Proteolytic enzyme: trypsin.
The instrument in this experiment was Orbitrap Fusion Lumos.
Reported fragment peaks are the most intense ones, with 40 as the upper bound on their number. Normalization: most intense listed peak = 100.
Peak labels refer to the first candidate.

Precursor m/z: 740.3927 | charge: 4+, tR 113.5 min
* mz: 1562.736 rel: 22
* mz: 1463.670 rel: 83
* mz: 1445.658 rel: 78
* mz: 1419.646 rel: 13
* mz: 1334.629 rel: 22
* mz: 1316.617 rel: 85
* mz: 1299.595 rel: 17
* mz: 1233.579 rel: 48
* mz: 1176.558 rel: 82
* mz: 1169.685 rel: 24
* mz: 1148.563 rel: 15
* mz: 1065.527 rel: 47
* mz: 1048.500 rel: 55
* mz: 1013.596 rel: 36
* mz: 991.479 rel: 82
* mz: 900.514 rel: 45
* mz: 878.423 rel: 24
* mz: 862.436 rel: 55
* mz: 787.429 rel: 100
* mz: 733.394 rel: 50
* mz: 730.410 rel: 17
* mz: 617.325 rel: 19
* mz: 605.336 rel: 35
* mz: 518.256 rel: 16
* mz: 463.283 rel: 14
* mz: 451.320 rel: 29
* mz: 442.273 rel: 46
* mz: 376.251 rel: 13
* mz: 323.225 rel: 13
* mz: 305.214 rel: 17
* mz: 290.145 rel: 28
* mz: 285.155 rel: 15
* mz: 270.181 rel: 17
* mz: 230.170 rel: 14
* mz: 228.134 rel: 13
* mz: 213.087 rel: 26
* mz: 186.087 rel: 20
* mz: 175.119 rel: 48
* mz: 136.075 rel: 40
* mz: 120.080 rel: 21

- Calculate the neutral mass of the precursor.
  2957.542 Da, from (m/z − 1.00728) × 4.

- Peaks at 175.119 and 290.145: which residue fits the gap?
  Difference 115.026, in line with aspartate (D) (residue mass 115.027).

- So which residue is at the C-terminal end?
  Arginine, i.e. R.

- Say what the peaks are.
  175.119 (y1 +R); 290.145 (y2 +D); 518.256 (y4 +VE); 617.325 (y5 +V); 730.410 (y6 +L); 787.429 (y7 +G); 900.514 (y8 +L); 1013.596 (y9 +L); 1169.685 (y11 +GV); 442.273 (b1 +[TMTpro]-H); 605.336 (b2 +Y); 733.394 (b3 +Q); 862.436 (b4 +E); 991.479 (b5 +E); 1048.500 (b6 +G); 1176.558 (b7 +Q); 1233.579 (b8 +G); 1334.629 (b9 +T); 1463.670 (b10 +E); 1562.736 (b11 +V); 1316.617 (b9-H2O); 1445.658 (b10-H2O); 1148.563 (a7); 186.087 (internal GQ); 228.134 (internal VQ); 270.181 (internal GVL); 285.155 (internal VQG); 136.075 (imm Y); 305.214 (cleaved tag)

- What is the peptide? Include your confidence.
  [TMTpro]-HYQEEGQGTEVVQGVLLGLVVEDR (almost certain)

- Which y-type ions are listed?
  y1, y2, y4, y5, y6, y7, y8, y9 and y11.